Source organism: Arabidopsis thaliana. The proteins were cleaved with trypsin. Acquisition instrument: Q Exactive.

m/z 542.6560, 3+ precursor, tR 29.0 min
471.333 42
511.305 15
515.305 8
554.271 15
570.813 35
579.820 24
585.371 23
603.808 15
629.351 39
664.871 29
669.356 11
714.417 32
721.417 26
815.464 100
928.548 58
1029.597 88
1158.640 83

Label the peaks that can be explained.
471.333: y4
585.371: y5 +N
714.417: y6 +E
815.464: y7 +T
928.548: y8 +L
1029.597: y9 +T
515.305: y9++
1158.640: y10 +E
579.820: y10++
629.351: y11++ +V
664.871: y12++ +A
721.417: y13++ +L
570.813: y10-H2O++

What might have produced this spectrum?
ALLAVETLTENPKVK
Reliability: high, 99%
Close rivals: -